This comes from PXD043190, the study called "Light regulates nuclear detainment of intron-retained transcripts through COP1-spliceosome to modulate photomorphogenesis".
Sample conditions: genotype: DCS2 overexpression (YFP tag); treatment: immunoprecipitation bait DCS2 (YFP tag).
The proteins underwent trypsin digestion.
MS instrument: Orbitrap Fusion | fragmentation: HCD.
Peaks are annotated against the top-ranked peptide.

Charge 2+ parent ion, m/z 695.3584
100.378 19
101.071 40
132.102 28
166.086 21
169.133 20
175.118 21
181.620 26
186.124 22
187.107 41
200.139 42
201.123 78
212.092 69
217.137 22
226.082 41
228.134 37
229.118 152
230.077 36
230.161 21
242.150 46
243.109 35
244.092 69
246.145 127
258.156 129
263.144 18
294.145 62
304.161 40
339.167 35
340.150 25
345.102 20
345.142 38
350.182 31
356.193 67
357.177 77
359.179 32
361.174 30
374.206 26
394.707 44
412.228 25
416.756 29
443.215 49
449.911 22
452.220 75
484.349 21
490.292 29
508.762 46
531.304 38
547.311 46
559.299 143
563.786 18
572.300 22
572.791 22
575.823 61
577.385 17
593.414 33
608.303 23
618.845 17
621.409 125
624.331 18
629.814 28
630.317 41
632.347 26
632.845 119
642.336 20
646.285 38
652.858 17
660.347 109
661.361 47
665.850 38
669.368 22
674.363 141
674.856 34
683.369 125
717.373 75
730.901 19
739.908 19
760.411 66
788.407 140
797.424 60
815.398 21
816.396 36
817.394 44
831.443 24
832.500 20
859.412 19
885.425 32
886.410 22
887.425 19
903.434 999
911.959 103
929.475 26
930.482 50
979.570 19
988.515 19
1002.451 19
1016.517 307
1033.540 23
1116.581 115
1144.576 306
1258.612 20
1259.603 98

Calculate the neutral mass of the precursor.
Subtract 1.00728 from the m/z and multiply the result by 2: 1388.702 Da.

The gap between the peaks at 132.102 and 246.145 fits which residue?
With a residue mass of 114.043, asparagine (N) matches the gap of 114.043.

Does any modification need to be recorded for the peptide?
No, nothing to report.

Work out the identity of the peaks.
132.10,y1 +L
246.15,y2 +N
374.21,y3 +Q
258.16,b2 +RT
412.23,b4 +PG
559.30,b5 +F
660.35,b6 +T
717.37,b7 +G
788.41,b8 +A
394.71,b8++
903.43,b9 +D
452.22,b9++
1016.52,b10 +L
508.76,b10++
1144.58,b11 +Q
572.79,b11++
1258.61,b12 +N
629.81,b12++
228.13,y2-H2O
229.12,y2-NH3
356.19,y3-H2O
357.18,y3-NH3
642.34,b6-H2O
350.18,b7-H2O++
885.43,b9-H2O
886.41,b9-NH3
443.22,b9-H2O++
563.79,b11-H2O++
230.16,a2
531.30,a5
760.41,a8
1116.58,a11
242.15,internal LQ
243.11,internal QN
244.09,internal GAD
345.14,internal TGAD
101.07,imm Q
630.32,b12++ isotope

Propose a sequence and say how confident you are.
RTPGFTGADLQNL
Est. probability: 99%

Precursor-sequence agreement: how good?
Compared with the calculated m/z (695.3597), the error amounts to -1.9 ppm.

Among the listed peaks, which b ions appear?
b2, b4, b5, b6, b7, b8, b9, b10, b11 and b12.

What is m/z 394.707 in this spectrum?
The peak at m/z 394.707 is b8++: the first 8 residues (RTPGFTGA), charge 2+.